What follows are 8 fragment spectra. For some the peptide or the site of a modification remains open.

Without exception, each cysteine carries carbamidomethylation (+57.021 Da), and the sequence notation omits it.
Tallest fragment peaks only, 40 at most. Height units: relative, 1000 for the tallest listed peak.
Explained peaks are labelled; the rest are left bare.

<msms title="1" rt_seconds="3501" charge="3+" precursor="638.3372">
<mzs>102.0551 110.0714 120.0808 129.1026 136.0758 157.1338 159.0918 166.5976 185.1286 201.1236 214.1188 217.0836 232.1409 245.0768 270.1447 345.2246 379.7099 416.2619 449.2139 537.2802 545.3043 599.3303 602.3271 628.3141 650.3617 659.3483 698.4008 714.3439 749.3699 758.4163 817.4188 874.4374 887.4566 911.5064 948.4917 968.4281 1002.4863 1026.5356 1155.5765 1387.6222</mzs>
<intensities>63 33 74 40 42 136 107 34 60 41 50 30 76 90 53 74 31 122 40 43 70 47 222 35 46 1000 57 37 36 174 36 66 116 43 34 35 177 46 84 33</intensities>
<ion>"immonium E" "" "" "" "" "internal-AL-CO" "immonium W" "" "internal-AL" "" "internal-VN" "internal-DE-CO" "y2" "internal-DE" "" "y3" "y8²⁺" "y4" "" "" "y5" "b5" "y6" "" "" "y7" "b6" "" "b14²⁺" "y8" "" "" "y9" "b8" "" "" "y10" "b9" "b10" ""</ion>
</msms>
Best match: (carb)-ALWGKVNVDEVGGEALGR (leaning) / ALWGK(carb)VNVDEVGGEALGR (doubtful)
Same sequence; the site is what is uncertain.
Measured neutral mass: 1911.990 Da

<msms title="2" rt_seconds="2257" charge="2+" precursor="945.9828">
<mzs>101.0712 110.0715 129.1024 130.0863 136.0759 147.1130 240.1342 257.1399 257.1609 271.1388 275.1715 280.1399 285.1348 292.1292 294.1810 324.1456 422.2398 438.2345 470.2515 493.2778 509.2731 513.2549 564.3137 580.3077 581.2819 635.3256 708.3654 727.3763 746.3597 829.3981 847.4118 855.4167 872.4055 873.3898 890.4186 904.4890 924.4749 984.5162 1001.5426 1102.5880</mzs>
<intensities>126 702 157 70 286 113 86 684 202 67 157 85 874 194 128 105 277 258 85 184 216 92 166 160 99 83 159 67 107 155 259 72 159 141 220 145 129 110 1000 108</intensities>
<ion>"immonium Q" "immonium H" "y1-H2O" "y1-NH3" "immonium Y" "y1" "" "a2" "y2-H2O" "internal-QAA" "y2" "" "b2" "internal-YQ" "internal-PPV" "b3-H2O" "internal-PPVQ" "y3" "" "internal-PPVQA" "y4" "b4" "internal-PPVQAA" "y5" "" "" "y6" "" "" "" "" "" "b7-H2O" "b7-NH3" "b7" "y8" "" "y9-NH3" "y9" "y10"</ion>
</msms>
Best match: HFGK(carb)EFTPPVQAAYQK (fairly confident)
Precursor error: +4.6 ppm
Measured neutral mass: 1889.951 Da

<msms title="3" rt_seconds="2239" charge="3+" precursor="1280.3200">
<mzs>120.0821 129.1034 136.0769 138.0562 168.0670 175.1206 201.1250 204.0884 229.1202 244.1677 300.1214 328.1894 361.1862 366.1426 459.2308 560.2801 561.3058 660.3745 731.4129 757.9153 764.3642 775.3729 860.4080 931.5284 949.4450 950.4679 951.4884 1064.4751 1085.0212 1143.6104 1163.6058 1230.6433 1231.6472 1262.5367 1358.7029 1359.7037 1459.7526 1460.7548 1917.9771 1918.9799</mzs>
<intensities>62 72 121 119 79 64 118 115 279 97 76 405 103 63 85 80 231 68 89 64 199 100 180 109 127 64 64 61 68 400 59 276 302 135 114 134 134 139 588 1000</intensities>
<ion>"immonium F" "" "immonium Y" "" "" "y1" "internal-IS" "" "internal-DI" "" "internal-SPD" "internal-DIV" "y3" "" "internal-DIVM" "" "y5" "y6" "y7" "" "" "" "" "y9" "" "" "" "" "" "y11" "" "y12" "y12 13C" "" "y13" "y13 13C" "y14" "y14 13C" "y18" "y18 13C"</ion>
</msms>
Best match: (carb)-QTQVFISLLLWISGAYGDIVMTQSPDSLAVSLGER selected as M+1 (tentative) / (carb)-QTQ(deam)VFISLLLWISGAYGDIVMTQSPDSLAVSLGER (doubtful)
Measured neutral mass: 3837.938 Da (M+1 peak)

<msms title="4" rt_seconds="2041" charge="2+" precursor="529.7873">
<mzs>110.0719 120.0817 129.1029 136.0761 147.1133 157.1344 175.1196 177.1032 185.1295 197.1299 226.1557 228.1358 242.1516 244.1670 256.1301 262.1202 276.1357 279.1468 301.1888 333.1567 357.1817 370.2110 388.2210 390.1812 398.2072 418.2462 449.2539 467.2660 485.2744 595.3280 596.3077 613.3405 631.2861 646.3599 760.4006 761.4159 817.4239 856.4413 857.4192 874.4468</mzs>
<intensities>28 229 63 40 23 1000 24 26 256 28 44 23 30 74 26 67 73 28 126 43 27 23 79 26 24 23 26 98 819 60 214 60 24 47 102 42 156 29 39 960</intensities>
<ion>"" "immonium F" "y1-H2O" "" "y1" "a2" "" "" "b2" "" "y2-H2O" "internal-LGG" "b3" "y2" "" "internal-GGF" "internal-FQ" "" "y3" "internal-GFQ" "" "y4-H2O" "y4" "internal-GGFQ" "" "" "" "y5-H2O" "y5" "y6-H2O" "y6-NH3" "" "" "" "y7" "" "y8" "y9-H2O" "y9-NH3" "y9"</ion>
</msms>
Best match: ALGGFQPSGPK (confident)
Precursor error: +4.2 ppm
Measured neutral mass: 1057.560 Da

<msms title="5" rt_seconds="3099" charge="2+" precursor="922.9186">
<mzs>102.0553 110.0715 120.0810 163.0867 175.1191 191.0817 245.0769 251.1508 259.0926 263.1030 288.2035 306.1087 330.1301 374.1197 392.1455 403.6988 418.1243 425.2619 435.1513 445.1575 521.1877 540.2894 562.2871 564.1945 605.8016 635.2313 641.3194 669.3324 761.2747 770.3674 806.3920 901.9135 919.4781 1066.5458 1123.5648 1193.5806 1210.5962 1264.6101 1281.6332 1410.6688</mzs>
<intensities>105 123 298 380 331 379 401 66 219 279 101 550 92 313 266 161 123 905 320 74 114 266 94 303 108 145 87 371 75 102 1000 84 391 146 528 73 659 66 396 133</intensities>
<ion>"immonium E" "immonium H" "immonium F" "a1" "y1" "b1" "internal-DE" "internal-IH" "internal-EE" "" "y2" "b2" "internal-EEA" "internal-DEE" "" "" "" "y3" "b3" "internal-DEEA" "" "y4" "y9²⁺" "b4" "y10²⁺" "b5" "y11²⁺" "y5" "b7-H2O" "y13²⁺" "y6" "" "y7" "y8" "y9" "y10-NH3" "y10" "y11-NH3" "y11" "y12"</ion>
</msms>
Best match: (carb)-FDEEASGFIHEDHLR (confident)
Precursor error: +5.5 ppm
Measured neutral mass: 1843.823 Da

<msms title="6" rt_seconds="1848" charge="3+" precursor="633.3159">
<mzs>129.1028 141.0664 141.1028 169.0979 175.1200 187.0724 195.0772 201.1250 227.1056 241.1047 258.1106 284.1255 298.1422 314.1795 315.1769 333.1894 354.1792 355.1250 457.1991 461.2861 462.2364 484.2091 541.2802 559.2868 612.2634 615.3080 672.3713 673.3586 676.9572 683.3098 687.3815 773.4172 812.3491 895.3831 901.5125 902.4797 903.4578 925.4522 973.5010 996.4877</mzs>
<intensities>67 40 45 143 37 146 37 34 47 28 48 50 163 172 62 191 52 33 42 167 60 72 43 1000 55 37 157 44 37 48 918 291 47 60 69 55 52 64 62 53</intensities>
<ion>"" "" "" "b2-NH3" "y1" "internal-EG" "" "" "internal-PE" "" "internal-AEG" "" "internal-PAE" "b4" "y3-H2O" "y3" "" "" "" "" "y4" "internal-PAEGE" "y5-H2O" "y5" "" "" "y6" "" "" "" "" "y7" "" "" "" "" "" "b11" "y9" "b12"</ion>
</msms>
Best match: KGGAPAEGEGAAETLPEASR (fairly confident)
Precursor error: +4.3 ppm
Measured neutral mass: 1896.926 Da

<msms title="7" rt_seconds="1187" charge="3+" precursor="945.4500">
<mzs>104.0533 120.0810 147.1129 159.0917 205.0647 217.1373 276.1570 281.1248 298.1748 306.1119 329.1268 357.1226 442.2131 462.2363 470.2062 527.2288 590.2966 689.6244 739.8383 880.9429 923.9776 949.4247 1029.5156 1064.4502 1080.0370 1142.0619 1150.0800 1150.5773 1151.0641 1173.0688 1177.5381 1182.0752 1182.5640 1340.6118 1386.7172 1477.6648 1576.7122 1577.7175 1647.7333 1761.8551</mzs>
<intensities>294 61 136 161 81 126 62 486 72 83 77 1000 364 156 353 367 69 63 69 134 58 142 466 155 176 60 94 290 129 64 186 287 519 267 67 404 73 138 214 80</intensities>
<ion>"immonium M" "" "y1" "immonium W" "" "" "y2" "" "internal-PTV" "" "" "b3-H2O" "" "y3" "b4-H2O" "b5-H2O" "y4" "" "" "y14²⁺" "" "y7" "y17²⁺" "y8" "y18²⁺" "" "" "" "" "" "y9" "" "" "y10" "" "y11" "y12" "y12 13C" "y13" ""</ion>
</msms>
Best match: Q(deam)NMIGMTPTVIAVHYLDETEQWEK (leaning) / QN(deam)MIGMTPTVIAVHYLDETEQWEK (doubtful)
Same sequence; the site is what is uncertain.
Measured neutral mass: 2833.328 Da

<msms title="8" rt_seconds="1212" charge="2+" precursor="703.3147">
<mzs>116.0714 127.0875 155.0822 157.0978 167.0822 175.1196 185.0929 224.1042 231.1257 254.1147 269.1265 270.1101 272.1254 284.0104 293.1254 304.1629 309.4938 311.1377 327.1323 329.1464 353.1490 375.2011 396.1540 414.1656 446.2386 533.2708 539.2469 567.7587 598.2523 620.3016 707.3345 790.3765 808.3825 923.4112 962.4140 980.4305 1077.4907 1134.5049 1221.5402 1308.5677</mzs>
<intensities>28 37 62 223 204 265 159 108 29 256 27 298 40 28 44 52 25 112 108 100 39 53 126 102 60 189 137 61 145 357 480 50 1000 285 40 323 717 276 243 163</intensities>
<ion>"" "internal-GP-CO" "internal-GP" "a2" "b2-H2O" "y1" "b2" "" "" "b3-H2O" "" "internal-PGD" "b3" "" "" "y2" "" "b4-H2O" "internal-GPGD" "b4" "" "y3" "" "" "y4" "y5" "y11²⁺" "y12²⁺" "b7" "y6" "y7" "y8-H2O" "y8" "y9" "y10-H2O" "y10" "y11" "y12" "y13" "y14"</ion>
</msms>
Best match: PSSGPGDTSSSAAER (confident)
Precursor error: +2.2 ppm
Measured neutral mass: 1404.615 Da

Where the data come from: Species of origin: Homo sapiens. The technique used to fragment the peptides was HCD.